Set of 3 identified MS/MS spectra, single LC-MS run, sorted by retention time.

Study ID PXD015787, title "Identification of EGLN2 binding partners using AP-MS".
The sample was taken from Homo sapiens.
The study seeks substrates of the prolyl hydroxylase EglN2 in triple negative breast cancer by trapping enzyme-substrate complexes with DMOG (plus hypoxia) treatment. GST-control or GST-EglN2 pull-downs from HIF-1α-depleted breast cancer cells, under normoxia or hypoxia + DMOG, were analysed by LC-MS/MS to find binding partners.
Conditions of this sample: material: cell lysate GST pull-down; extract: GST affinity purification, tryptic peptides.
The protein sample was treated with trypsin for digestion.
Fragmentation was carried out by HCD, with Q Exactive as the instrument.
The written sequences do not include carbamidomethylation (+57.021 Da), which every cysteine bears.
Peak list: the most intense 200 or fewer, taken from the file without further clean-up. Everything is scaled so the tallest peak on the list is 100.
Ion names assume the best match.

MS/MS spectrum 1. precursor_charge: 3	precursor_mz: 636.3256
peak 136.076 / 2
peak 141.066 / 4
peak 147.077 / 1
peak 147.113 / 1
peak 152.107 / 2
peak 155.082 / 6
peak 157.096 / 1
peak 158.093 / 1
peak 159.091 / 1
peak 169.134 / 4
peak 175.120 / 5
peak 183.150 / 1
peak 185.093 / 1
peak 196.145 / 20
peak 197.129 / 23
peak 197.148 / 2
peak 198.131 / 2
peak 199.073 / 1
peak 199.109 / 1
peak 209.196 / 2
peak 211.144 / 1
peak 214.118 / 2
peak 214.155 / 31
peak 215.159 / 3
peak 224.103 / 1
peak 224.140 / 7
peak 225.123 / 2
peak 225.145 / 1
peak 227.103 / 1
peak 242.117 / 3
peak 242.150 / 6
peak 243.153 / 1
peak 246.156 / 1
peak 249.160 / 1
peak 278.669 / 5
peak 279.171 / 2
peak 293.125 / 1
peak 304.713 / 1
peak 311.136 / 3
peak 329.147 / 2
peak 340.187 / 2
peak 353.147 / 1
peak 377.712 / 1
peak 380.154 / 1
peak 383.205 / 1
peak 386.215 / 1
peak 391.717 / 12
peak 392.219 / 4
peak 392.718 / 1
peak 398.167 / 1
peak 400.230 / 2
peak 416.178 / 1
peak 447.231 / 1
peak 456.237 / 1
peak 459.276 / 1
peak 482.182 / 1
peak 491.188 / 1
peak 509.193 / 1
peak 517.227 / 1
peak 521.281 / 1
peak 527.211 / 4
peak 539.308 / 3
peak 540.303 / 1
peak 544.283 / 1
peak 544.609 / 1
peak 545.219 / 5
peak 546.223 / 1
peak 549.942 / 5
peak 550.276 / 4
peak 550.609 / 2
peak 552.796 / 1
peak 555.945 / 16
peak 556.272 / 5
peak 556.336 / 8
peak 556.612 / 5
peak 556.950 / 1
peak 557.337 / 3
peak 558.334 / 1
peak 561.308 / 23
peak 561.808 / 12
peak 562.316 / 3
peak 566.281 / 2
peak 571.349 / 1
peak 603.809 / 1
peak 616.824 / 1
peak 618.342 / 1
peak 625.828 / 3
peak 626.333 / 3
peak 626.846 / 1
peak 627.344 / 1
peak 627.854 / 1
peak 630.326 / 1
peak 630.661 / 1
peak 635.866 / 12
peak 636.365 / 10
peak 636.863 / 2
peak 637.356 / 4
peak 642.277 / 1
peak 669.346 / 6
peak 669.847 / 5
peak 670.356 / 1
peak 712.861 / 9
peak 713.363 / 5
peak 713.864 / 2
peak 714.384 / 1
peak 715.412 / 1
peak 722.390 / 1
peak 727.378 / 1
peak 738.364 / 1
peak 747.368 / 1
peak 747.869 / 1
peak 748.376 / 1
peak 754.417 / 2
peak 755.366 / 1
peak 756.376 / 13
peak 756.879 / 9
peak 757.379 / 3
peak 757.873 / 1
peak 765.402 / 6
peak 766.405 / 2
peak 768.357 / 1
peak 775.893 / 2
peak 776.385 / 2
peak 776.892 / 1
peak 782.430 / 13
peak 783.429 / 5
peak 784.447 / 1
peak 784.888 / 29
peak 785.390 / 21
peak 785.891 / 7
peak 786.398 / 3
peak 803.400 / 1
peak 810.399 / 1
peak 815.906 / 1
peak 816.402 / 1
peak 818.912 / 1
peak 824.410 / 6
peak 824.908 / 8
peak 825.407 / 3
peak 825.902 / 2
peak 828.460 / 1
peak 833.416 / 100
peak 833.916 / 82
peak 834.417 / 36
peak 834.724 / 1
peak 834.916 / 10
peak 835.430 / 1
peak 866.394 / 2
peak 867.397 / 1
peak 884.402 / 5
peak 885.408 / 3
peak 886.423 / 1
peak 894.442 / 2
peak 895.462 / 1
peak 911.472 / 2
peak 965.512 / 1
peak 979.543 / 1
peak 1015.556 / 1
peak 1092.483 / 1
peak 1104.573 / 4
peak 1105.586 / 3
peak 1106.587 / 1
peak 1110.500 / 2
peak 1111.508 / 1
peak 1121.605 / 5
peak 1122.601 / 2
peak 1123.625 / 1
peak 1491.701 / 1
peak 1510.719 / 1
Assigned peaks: 155.082 (internal-PG), 158.093 (y1-NH3), 175.120 (y1), 183.150 (internal-LP-CO), 199.109 (internal-EP-CO), 211.144 (internal-LP), 214.155 (a2), 215.159 (a2 iso1), 224.140 (b2-H2O), 225.123 (b2-NH3), 225.145 (b2-H2O iso1), 227.103 (internal-EP), 242.150 (b2), 243.153 (b2 iso1), 246.156 (y2), 278.669 (y5^2), 279.171 (y5^2 iso1), 329.147 (internal-PGSS), 340.187 (internal-EPL), 383.205 (y7-NH3^2), 391.717 (y7^2), 392.219 (y7^2 iso1), 392.718 (y7^2 iso2), 416.178 (internal-PGSSS), 447.231 (y8-H2O^2), 456.237 (y8^2), 459.276 (y4), 539.308 (y5-NH3), 545.219 (internal-PGSSSE), 546.223 (internal-PGSSSE iso1), 552.796 (y10-NH3^2), 555.945 (y16^3), 556.336 (y5), 557.337 (y5 iso1), 561.308 (y10^2), 561.808 (y10^2 iso1), 566.281 (internal-PLEPE), 616.824 (y11-H2O^2), 625.828 (y11^2), 626.333 (y11^2 iso1), 630.326 (prec-H2O^3), 630.661 (prec-H2O^3 iso1), 669.346 (y12^2), 669.847 (y12^2 iso1), 712.861 (y13^2), 713.363 (y13^2 iso1), 713.864 (y13^2 iso2), 747.368 (y14-H2O^2), 747.869 (y14-H2O^2 iso1), 748.376 (y14-H2O^2 iso2), 756.376 (y14^2), 756.879 (y14^2 iso1), 757.379 (y14^2 iso2), 765.402 (y7-NH3), 766.405 (y7-NH3 iso1), 768.357 (b8-H2O), 782.430 (y7), 783.429 (y7 iso1), 784.888 (y15^2), 785.390 (y15^2 iso1), 785.891 (y15^2 iso2), 786.398 (y15^2 iso3), 824.410 (y16-H2O^2), 824.908 (y16-NH3^2), 825.407 (y16-NH3^2 iso1), 825.902 (y16-NH3^2 iso2), 833.416 (y16^2), 833.916 (y16^2 iso1), 834.417 (y16^2 iso2), 834.916 (y16^2 iso3), 866.394 (b9-NH3), 867.397 (b9-NH3 iso1), 894.442 (y8-NH3), 911.472 (y8), 1104.573 (y10-NH3), 1121.605 (y10), 1122.601 (y10 iso1)
Peptide: QLPGSSSEPLEPEPGRAR, 99%
Cleavages seen: 13 of 17
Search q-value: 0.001
Protein's organism: Homo sapiens

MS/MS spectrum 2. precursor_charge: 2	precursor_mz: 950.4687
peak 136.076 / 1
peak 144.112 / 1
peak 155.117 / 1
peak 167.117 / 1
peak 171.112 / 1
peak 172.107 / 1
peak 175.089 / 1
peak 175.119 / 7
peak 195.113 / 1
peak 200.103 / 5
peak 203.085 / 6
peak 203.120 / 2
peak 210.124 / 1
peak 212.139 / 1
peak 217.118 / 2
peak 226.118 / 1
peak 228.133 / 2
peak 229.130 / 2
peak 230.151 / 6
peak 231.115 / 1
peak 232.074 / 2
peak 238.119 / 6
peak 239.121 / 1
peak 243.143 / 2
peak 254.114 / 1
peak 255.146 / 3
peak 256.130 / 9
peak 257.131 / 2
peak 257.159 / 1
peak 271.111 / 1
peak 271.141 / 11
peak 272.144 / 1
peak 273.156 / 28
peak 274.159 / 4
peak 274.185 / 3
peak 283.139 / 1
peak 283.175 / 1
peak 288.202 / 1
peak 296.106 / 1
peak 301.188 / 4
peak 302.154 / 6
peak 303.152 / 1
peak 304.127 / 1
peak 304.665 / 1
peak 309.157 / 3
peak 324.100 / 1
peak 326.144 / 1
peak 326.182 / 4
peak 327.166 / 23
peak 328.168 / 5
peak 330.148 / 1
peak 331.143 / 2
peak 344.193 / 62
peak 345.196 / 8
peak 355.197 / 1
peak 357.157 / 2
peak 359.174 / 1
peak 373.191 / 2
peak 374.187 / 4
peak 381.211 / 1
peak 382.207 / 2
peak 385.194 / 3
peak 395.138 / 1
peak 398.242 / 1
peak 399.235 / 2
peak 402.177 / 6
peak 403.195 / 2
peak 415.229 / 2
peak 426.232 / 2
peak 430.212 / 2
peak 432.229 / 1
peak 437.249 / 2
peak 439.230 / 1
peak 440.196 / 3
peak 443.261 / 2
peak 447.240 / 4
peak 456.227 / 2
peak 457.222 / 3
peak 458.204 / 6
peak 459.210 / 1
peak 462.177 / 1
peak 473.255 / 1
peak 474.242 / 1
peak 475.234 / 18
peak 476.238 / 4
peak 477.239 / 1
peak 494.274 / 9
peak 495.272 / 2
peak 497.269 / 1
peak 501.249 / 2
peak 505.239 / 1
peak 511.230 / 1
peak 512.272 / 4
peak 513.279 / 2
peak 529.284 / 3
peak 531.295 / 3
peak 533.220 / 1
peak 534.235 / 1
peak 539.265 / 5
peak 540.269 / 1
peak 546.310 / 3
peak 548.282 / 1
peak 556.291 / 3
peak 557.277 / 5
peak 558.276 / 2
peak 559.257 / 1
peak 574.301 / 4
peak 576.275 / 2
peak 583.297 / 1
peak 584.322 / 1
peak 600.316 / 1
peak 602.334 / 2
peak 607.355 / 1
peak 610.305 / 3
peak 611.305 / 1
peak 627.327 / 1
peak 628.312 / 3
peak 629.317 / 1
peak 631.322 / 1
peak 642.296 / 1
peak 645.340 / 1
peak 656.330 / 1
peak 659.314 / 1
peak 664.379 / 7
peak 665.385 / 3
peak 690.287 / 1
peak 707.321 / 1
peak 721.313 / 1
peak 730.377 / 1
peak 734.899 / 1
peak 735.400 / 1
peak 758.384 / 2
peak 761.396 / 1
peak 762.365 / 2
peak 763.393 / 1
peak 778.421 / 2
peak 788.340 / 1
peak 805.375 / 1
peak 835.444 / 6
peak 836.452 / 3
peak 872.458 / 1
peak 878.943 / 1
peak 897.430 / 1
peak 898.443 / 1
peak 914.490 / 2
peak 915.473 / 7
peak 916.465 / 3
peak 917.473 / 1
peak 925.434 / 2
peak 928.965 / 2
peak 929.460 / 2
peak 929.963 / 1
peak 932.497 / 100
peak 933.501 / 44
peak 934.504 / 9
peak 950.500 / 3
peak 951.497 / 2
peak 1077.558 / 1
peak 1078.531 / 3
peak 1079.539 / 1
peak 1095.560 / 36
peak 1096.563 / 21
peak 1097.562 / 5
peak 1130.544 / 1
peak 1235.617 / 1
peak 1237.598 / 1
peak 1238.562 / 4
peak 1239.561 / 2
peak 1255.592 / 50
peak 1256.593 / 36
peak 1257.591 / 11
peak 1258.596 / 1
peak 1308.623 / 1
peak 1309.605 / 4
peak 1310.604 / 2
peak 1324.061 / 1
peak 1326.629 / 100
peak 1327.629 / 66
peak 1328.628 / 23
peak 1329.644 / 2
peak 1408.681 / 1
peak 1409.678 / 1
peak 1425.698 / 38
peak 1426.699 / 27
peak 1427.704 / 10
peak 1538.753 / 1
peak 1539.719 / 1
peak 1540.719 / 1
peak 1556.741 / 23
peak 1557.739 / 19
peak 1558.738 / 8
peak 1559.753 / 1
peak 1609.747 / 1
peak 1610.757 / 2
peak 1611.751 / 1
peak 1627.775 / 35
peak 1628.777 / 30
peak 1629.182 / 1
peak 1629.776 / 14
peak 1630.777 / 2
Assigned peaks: 136.076 (Imm-Y), 171.112 (internal-VA), 175.089 (internal-AM-CO), 175.119 (y1), 203.085 (internal-AM), 203.120 (internal-MV-CO), 228.133 (internal-GLG), 231.115 (internal-MV), 232.074 (internal-AC), 243.143 (internal-K(carb)A), 255.146 (b2-H2O), 256.130 (b2-NH3), 257.131 (b2-NH3 iso1), 257.159 (y2-NH3), 273.156 (b2), 274.159 (b2 iso1), 274.185 (y2), 296.106 (internal-CY-CO), 302.154 (internal-AMV), 324.100 (internal-CY), 326.144 (internal-PGNG), 326.182 (b3-H2O), 327.166 (b3-NH3), 328.168 (b3-NH3 iso1), 331.143 (internal-VAC), 344.193 (b3), 345.196 (b3 iso1), 373.191 (internal-AMVA), 374.187 (internal-K(carb)AM), 395.138 (internal-ACY), 437.249 (y3), 439.230 (internal-PGNGL), 447.240 (a4), 457.222 (b4-H2O), 458.204 (b4-NH3), 459.210 (b4-NH3 iso1), 473.255 (internal-K(carb)AMV), 475.234 (b4), 476.238 (b4 iso1), 477.239 (b4 iso2), 494.274 (y4), 546.310 (a5), 548.282 (y10^2), 556.291 (b5-H2O), 557.277 (b5-NH3), 558.276 (b5-NH3 iso1), 574.301 (b5), 607.355 (y5), 627.327 (b6-H2O), 628.312 (b6-NH3), 629.317 (b6-NH3 iso1), 645.340 (b6), 664.379 (y6), 665.385 (y6 iso1), 761.396 (y7-NH3), 778.421 (y7), 788.340 (b7-NH3), 805.375 (b7), 835.444 (y8), 836.452 (y8 iso1), 915.473 (y9-NH3), 932.497 (y9), 933.501 (y9 iso1), 934.504 (y9 iso2), 1078.531 (y10-NH3), 1079.539 (y10-NH3 iso1), 1095.560 (y10), 1096.563 (y10 iso1), 1097.562 (y10 iso2), 1238.562 (y11-NH3), 1239.561 (y11-NH3 iso1), 1255.592 (y11), 1256.593 (y11 iso1), 1257.591 (y11 iso2), 1258.596 (y11 iso3), 1309.605 (y12-NH3), 1310.604 (y12-NH3 iso1), 1326.629 (y12), 1327.629 (y12 iso1), 1328.628 (y12 iso2), 1408.681 (y13-NH3), 1409.678 (y13-NH3 iso1), 1425.698 (y13), 1426.699 (y13 iso1), 1427.704 (y13 iso2), 1539.719 (y14-NH3), 1540.719 (y14-NH3 iso1), 1556.741 (y14), 1557.739 (y14 iso1), 1558.738 (y14 iso2), 1559.753 (y14 iso3), 1610.757 (y15-NH3), 1611.751 (y15-NH3 iso1), 1627.775 (y15), 1628.777 (y15 iso1), 1629.776 (y15 iso2), 1630.777 (y15 iso3)
Peptide: TK(carb)AMVACYPGNGLGYVR, 85%
Cleavages seen: 15 of 16
Protein's organism: Homo sapiens

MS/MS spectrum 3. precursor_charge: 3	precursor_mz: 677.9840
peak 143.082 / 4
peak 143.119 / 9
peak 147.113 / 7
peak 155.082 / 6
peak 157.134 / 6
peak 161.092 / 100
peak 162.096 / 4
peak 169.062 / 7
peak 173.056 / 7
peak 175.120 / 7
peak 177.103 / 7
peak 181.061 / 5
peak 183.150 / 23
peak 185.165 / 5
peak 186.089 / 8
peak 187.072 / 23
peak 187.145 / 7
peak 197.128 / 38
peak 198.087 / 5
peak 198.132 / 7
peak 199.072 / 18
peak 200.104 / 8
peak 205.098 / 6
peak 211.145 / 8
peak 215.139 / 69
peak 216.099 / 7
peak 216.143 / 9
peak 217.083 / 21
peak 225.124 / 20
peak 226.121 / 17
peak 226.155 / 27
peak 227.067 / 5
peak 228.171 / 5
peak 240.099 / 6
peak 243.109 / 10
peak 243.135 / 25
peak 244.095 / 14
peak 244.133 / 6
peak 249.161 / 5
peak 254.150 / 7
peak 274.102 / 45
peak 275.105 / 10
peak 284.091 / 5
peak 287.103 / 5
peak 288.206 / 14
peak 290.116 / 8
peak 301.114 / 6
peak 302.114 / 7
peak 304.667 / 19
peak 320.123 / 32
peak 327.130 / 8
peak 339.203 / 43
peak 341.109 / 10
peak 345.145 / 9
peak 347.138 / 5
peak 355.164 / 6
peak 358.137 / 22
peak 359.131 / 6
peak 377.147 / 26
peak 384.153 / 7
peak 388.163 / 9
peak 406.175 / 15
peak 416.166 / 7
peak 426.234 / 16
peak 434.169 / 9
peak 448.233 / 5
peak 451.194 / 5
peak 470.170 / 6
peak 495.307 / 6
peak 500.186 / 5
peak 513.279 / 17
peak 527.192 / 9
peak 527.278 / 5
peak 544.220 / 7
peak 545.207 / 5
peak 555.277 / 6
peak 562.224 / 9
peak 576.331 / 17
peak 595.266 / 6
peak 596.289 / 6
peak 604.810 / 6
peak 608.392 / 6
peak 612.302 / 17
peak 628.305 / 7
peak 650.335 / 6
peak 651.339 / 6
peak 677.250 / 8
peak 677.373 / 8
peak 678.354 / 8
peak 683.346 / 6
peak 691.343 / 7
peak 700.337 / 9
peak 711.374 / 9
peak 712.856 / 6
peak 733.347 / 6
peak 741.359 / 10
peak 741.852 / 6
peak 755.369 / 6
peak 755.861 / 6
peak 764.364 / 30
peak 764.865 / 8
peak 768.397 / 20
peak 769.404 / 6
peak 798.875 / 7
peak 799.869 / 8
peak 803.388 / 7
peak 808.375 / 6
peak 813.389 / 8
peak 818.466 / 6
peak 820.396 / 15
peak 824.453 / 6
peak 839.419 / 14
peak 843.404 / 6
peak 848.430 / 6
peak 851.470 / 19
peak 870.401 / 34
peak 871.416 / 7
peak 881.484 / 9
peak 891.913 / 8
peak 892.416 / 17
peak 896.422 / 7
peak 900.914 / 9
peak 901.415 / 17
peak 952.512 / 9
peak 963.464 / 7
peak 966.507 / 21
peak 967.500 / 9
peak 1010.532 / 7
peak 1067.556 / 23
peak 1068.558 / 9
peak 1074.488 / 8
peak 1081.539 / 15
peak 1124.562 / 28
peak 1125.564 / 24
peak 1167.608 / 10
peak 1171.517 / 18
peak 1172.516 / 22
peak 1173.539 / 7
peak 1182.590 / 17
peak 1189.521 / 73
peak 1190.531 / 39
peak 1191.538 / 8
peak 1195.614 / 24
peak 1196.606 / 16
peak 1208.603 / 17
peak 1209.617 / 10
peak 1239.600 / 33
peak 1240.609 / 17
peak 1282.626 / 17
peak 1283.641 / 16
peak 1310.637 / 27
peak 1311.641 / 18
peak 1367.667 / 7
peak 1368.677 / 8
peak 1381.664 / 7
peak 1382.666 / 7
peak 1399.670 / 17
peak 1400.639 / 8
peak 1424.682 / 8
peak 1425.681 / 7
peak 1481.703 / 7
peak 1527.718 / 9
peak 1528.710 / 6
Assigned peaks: 143.082 (y2-H2O), 161.092 (y2), 162.096 (y2 iso1), 173.056 (b2), 200.104 (internal-GAA), 243.109 (internal-GGQ), 244.095 (internal-GGE), 274.102 (internal-SEG), 275.105 (internal-SEG iso1), 301.114 (internal-GQD), 302.114 (b3-H2O), 320.123 (b3), 339.203 (internal-PLQ), 358.137 (internal-GGQD), 359.131 (b4-H2O), 377.147 (b4), 406.175 (a5), 426.234 (internal-PLQS), 434.169 (b5), 495.307 (internal-RPLQ), 544.220 (b6-H2O), 545.207 (b6-NH3), 555.277 (internal-PLQSE), 562.224 (b6), 595.266 (b12^2), 612.302 (internal-PLQSEG), 700.337 (b14^2), 755.369 (b15-H2O^2), 755.861 (b15-NH3^2), 764.364 (b15^2), 764.865 (b15^2 iso1), 798.875 (b16-H2O^2), 891.913 (b18-H2O^2), 892.416 (b18-H2O^2 iso1), 900.914 (b18^2), 901.415 (b18^2 iso1), 1171.517 (b12-H2O), 1172.516 (b12-H2O iso1), 1189.521 (b12), 1190.531 (b12 iso1), 1191.538 (b12 iso2), 1381.664 (b14-H2O), 1382.666 (b14-H2O iso1), 1399.670 (b14), 1527.718 (b15), 1528.710 (b15 iso1)
Peptide: DGFGGQDGGELRPLQSEGAAA, 99%
Cleavages seen: 10 of 20
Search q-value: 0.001
Protein's organism: Homo sapiens